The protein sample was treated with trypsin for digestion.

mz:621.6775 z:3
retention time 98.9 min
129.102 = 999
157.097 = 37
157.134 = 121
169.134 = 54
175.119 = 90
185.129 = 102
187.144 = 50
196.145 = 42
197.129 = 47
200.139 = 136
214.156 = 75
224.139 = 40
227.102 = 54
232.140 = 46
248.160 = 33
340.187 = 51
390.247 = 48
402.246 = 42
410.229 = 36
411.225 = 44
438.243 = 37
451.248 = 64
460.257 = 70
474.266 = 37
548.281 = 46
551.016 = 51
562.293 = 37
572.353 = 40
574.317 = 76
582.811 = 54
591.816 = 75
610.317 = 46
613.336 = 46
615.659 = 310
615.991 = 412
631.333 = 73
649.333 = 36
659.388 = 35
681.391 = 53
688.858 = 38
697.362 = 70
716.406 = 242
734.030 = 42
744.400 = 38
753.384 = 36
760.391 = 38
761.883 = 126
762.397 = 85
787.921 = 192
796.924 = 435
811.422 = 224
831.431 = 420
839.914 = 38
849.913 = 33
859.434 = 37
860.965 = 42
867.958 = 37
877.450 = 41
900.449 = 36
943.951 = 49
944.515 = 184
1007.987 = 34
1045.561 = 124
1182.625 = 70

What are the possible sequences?
AAKPELAHTLN[+0.9840]GSGLAVGR (confident)

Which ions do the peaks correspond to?
129.102 = int. VG-CO; 796.924 = y_16 2+; 831.431 = y_9; 716.406 = y_8; 787.921 = y_16-H2O 2+; 944.515 = y_10; 200.139 = int. AK; 1045.561 = y_11; 157.134 = int. LA-CO; 185.129 = int. LA; 175.119 = y_1; 574.317 = b_11 2+; 591.816 = y_12 2+; 460.257 = b_9 2+; 1182.625 = y_12; 451.248 = b_9-H2O 2+; 582.811 = y_12-H2O 2+; 227.102 = int. PE; 681.391 = b_7; 340.187 = int. PEL; 232.140 = y_2; 548.281 = int. PELAH; 411.225 = int. PELA; 860.965 = y_17 2+; 402.246 = y_4; 572.353 = y_6; 157.097 = int. VG; 649.333 = int. PELAHT; 659.388 = y_7

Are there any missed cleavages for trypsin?
The peptide contains none.

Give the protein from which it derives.
Serine--tRNA ligase (serS, P61083), residues 373 to 391.

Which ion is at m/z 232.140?
The m/z 232.140 peak is y_2, meaning the last 2 residues (GR), charge 1+.

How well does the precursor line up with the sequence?
Taking 621.6743 as the calculated m/z, the error equals +5.2 ppm.